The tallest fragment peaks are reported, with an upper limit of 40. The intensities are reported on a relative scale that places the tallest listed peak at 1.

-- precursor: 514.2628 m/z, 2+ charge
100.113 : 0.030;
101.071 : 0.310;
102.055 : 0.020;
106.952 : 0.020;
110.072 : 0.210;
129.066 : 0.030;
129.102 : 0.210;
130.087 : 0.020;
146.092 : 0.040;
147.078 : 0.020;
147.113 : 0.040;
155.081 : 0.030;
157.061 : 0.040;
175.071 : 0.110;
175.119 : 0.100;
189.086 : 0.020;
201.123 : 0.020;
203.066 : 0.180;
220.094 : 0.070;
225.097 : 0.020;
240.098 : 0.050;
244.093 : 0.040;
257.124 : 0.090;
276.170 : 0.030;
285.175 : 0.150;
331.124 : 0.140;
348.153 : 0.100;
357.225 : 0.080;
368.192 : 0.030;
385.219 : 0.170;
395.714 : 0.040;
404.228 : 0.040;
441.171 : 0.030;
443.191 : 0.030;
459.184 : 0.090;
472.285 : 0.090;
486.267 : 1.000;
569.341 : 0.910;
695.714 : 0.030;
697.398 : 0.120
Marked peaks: y1 at 175.119; y2 at 276.170; y4 at 472.285; y5 at 569.341; y5 2+ at 285.175; y6 at 697.398; b2 at 203.066; b3 at 331.124; b4 at 459.184; y3-H2O at 357.225; y7-H2O 2+ at 404.228; b4-H2O at 441.171; a2 at 175.071; internal VT at 201.123; internal DQ at 244.093; internal QQ at 257.124; imm(Q) at 101.071
Candidate: SDQQPPVTR, probability 0.99
Monoisotopic mass: 1026.5094 Da
Precursor error: +1.6 ppm
Matched intensity: 53%
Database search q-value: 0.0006
Source protein: Inositol polyphosphate-4-phosphatase type I A (Inpp4a, Q9EPW0)
Protein's organism: Mus musculus

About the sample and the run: The sample analysed here came from Mus musculus. Recorded for this sample: material: brain. Proteins were cut into peptides with trypsin. MS instrument: Q Exactive.